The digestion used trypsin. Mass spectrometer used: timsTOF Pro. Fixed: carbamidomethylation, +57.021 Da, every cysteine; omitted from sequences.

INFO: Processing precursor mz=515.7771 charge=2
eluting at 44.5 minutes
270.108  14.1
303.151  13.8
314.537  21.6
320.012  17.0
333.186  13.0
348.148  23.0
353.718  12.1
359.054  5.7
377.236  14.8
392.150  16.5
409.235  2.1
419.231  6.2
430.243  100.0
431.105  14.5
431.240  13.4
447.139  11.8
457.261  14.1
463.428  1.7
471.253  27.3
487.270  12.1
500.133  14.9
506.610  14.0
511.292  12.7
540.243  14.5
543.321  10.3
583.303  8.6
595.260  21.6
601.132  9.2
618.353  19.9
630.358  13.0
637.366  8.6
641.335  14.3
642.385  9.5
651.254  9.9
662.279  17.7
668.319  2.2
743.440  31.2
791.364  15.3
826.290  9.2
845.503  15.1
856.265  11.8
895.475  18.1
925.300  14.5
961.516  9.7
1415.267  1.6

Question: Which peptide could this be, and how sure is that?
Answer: ADTLSLPWK, near certain, 99%

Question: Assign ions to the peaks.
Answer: 270.108: b3-18, 333.186: y2, 430.243: y3, 471.253: y8-18(2+), 543.321: y4, 583.303: b6-18, 630.358: y5, 743.440: y6